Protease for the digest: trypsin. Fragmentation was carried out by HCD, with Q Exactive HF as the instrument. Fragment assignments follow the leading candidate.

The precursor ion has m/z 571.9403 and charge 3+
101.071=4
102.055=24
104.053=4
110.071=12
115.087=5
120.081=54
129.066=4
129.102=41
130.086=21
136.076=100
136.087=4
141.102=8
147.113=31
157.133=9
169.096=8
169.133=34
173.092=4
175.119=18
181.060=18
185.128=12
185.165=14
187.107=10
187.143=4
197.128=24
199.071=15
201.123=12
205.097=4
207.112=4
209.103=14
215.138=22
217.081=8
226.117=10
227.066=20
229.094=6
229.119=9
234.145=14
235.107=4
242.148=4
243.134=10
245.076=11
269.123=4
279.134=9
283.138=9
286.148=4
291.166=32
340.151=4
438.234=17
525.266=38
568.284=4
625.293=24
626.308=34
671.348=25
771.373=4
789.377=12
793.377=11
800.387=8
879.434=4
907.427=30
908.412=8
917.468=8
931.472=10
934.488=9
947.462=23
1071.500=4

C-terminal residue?
Lysine, K.

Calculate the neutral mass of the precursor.
Subtract 1.00728 from the m/z and multiply the result by 3: 1712.799 Da.

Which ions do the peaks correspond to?
147.113 = y1 +K, 234.145 = y2 +S, 291.166 = y3 +G, 438.234 = y4 +F, 525.266 = y5 +S, 626.308 = y6 +T, 789.377 = y7 +Y, 1071.500 = y10 +PAN, 245.076 = b2 +ED, 129.102 = y1-H2O, 130.086 = y1-NH3, 771.373 = y7-H2O, 227.066 = b2-H2O, 340.151 = b3-H2O, 625.293 = b5-H2O, 793.377 = b7-H2O, 907.427 = b8-H2O, 908.412 = b8-NH3, 102.055 = a1, 217.081 = a2, 141.102 = internal-PA-CO, 169.096 = internal-PA, 201.123 = internal-DL-CO, 205.097 = internal-FG, 207.112 = internal-SF-CO, 215.138 = internal-LE-CO, 229.119 = internal-DL, 235.107 = internal-SF, 243.134 = internal-LE, 283.138 = internal-PAN, 286.148 = internal-ER, 120.081 = imm(F), 136.076 = imm(Y)

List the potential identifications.
EDLERPANYTSFGSK
Est. probability: 99%